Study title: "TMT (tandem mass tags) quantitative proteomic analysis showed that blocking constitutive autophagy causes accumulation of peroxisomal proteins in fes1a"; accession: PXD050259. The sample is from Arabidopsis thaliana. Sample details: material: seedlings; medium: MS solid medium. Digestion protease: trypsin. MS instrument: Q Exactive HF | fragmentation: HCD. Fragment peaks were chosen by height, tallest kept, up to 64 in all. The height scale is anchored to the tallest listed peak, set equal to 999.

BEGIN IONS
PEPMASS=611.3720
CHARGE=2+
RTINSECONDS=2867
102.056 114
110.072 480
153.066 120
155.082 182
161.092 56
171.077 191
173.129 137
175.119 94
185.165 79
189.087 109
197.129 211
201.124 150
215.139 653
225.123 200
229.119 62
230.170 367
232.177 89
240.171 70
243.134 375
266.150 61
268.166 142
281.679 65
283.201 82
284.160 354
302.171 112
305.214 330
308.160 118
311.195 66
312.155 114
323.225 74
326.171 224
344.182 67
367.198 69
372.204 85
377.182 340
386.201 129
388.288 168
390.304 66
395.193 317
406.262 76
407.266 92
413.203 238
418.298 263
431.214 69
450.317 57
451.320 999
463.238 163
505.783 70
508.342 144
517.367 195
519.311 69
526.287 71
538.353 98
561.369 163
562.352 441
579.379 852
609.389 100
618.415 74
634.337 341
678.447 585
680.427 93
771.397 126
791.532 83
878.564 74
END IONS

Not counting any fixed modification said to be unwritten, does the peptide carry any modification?
Yes. Modification(s): a TMTpro tag on K8.

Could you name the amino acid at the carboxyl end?
Lysine, written K.

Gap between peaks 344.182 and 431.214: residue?
Gap of 87.032 observed, consistent with residue mass 87.032 for serine (S).

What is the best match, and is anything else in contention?
  ELTSLVQK(tmtpro) | 99%

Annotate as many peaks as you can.
102.056 is a1, 161.092 is int. TS-28, 171.077 is int. TS-18, 173.129 is int. SL-28, 189.087 is int. TS, 201.124 is int. SL, 215.139 is a2, 225.123 is b2-18, 243.134 is b2, 284.160 is int. LTS-18, 302.171 is int. LTS, 305.214 is intact tag, 326.171 is b3-18, 344.182 is b3, 413.203 is b4-18, 431.214 is b4, 451.320 is y1, 526.287 is b5-18, 561.369 is y2-18, 562.352 is y2-17, 579.379 is y2, 678.447 is y3, 791.532 is y4, 878.564 is y5

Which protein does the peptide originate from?
Small ribosomal subunit protein uS3z (RPS3A, Q9SIP7), residues 68 to 75; number of other genes with the same peptide: 3.